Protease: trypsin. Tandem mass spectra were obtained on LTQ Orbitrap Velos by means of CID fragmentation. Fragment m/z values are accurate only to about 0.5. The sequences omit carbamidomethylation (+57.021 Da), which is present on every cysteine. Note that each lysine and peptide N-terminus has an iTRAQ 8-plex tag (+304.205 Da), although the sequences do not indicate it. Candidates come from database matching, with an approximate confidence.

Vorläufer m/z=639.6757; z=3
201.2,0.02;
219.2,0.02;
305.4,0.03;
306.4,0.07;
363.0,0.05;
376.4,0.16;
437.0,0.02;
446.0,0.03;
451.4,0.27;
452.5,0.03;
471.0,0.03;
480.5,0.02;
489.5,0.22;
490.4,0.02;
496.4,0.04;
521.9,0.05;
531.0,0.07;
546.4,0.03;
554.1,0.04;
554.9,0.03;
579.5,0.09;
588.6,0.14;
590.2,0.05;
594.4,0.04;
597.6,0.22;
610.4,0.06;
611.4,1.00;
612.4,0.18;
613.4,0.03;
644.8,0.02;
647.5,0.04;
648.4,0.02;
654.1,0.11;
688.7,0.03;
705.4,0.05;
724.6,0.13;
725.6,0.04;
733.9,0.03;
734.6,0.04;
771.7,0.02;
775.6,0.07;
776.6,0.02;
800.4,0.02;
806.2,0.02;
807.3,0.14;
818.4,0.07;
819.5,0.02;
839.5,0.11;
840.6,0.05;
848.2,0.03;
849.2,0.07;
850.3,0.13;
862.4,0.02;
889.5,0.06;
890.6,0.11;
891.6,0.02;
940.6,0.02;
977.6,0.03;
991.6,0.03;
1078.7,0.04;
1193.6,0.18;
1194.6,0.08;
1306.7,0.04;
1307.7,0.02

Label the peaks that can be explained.
306.4 y(2)++ | 376.4 b(1) | 446.0 b(6)++ | 451.4 y(1) | 452.5 y(1) iso1 | 471.0 y(5)++ | 489.5 b(2) | 490.4 b(2) iso1 | 531.0 b(8)-H2O++ | 546.4 b(3) | 588.6 b(9)-H2O++ | 594.4 y(2)-NH3 | 597.6 b(9)++ | 611.4 y(2) | 612.4 y(2) iso1 | 647.5 b(4) | 648.4 b(4) iso1 | 654.1 b(10)++ | 724.6 y(3) | 725.6 y(3) iso1 | 771.7 y(11)++ | 775.6 b(5) | 776.6 b(5) iso1 | 839.5 y(4) | 840.6 y(4) iso1 | 890.6 b(6) | 891.6 b(6) iso1 | 940.6 y(5) | 977.6 b(7) | 1078.7 b(8) | 1193.6 b(9) | 1194.6 b(9) iso1 | 1306.7 b(10) | 1307.7 b(10) iso1

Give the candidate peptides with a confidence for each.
{"ALGTQDSTDICK": "99%"}

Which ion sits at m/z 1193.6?
m/z 1193.6 is due to b(9), that is, the first 9 residues (ALGTQDSTD), charge 1+.